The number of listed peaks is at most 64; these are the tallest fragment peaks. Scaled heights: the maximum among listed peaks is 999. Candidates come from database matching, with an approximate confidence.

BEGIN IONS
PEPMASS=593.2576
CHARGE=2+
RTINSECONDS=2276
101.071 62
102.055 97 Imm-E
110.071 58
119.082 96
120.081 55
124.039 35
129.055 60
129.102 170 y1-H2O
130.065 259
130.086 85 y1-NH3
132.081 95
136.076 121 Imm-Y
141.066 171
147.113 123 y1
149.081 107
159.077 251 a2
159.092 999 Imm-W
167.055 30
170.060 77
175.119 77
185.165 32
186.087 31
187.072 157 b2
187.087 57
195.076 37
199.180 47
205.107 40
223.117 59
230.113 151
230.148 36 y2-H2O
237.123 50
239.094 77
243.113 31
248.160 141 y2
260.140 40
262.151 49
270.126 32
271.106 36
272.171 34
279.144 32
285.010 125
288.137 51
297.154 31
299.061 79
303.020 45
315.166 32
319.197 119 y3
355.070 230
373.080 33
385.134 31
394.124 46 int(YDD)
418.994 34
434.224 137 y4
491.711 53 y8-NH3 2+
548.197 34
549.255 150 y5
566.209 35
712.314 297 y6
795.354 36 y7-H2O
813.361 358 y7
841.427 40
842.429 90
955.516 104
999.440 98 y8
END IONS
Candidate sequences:
1. GEWTYDDATK (secure)
Modified residues: none
Theoretical neutral mass: 1184.4986 Da
Error: +1.7 ppm
Explained intensity: 54%
Measured neutral mass: 1184.501 Da

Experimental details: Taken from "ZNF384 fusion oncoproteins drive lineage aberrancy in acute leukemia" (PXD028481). Source organism: Homo sapiens. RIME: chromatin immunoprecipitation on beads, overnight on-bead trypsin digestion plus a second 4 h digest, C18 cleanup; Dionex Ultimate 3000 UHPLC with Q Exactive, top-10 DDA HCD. Digestion protease: trypsin. MS2 spectra: HCD, acquired on Q Exactive.